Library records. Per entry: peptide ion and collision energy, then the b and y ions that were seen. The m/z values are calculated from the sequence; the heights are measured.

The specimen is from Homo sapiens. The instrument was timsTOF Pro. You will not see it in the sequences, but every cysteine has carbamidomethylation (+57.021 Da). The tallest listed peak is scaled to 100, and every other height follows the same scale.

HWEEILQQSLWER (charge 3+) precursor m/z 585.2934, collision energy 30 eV
[
304.16 ... 42 <y2>
453.19 ... 41 <b3>
490.24 ... 51 <y3>
582.23 ... 42 <b4>
586.82 ... 58 <y9²⁺>
603.32 ... 34 <y4>
690.36 ... 76 <y5>
695.31 ... 100 <b5>
808.40 ... 49 <b6>
818.42 ... 36 <y6>
936.46 ... 43 <b7>
946.47 ... 14 <y7>
]

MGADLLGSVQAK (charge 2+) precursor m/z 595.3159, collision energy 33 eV
[
375.13 ... 84 <b4>
445.28 ... 85 <y4>
488.22 ... 30 <b5>
589.33 ... 50 <y6>
702.41 ... 47 <y7>
815.50 ... 37 <y8>
930.53 ... 38 <y9>
1001.56 ... 34 <y10>
1058.58 ... 100 <y11>
]

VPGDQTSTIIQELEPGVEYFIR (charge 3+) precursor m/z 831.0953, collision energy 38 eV
[
490.76 ... 100 <y8²⁺>
598.33 ... 55 <y4>
727.38 ... 44 <y5>
740.38 ... 97 <y12²⁺>
786.36 ... 80 <b8>
826.45 ... 71 <y6>
883.47 ... 64 <y7>
899.45 ... 30 <b9>
980.52 ... 70 <y8>
1012.53 ... 62 <b10>
1109.56 ... 57 <y9>
1140.59 ... 51 <b11>
1222.65 ... 24 <y10>
1269.63 ... 56 <b12>
1511.76 ... 55 <b14>
]

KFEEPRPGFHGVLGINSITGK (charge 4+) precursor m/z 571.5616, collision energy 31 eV
[
305.18 ... 56 <y3>
310.17 ... 37 <y6²⁺>
394.21 ... 43 <b6²⁺>
405.21 ... 40 <b3>
418.27 ... 41 <y4>
505.30 ... 41 <y5>
534.26 ... 36 <b4>
544.78 ... 54 <b9²⁺>
613.31 ... 60 <b10²⁺>
619.34 ... 83 <y6>
631.31 ... 47 <b5>
641.82 ... 100 <b11²⁺>
691.35 ... 49 <b12²⁺>
776.41 ... 37 <b14²⁺>
787.41 ... 40 <b6>
789.45 ... 68 <y8>
832.95 ... 97 <b15²⁺>
902.53 ... 100 <y9>
933.49 ... 23 <b17²⁺>
940.01 ... 78 <y18²⁺>
1001.60 ... 31 <y10>
1040.55 ... 50 <b19²⁺>
]

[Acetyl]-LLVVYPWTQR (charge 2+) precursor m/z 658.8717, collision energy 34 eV
[
269.19 ... 39 <b2>
368.25 ... 29 <b3>
404.23 ... 27 <y3>
467.32 ... 32 <b4>
590.30 ... 21 <y4>
630.39 ... 31 <b5>
687.36 ... 86 <y5>
850.42 ... 72 <y6>
949.49 ... 78 <y7>
1048.56 ... 100 <y8>
1161.64 ... 41 <y9>
]

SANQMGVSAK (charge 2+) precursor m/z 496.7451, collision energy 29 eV
[
404.25 ... 100 <y4>
461.27 ... 86 <y5>
589.24 ... 65 <b6>
592.31 ... 69 <y6>
688.31 ... 64 <b7>
834.41 ... 61 <y8>
]

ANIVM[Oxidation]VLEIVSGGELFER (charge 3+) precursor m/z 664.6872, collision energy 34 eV
[
564.31 ... 100 <y4>
807.40 ... 42 <y7>
894.43 ... 58 <y8>
993.50 ... 33 <y9>
]

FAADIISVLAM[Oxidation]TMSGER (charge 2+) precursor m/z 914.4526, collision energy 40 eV
[
405.18 ... 68 <b4>
448.22 ... 39 <y4>
518.26 ... 100 <b5>
579.26 ... 97 <y5>
718.38 ... 72 <b7>
827.34 ... 53 <y7>
898.38 ... 57 <y8>
1001.57 ... 59 <b10>
1011.46 ... 61 <y9>
1110.53 ... 23 <y10>
1197.56 ... 80 <y11>
]